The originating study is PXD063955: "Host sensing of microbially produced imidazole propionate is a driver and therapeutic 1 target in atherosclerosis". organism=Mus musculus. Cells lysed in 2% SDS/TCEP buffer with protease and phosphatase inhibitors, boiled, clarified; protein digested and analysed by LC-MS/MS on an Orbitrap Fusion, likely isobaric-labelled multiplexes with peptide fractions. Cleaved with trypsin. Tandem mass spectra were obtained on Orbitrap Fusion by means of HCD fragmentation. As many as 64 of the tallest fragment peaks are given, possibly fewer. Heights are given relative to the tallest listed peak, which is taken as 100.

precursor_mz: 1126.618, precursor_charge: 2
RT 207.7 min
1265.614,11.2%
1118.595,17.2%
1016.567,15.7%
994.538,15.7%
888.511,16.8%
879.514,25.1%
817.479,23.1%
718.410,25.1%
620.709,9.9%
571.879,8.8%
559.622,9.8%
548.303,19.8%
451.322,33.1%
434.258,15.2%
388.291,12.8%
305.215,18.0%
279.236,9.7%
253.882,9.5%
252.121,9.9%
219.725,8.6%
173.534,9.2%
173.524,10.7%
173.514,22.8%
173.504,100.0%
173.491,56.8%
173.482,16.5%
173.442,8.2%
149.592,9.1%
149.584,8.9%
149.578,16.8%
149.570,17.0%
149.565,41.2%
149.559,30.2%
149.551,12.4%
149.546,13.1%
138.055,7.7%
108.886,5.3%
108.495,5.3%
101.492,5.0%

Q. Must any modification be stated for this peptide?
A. Yes - a TMTpro tag on the N-terminus and a TMTpro tag on K15.

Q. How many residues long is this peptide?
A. 15 amino acid residues.

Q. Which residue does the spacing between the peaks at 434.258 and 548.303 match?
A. The observed gap, 114.045, agrees with the residue mass of asparagine (N), 114.043.

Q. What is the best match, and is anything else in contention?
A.
- [+304.2071]-ENLGVAQEIDGLEEK[+304.2071] (0.99)

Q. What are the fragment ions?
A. 305.215 (whole tag); 434.258 (b1); 451.322 (y1); 548.303 (b2); 718.410 (b4); 817.479 (b5); 879.514 (y5); 888.511 (b6); 994.538 (y6); 1016.567 (b7)

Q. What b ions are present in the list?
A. b1, b2, b4, b5, b6 and b7.

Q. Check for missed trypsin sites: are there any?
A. Count: 0.

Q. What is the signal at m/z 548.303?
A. The signal at m/z 548.303 is annotated b2: the first 2 residues (EN), charge 1+.

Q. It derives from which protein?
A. Coiled-coil domain-containing protein 167 (Ccdc167, Q9D162), residues 7 to 21.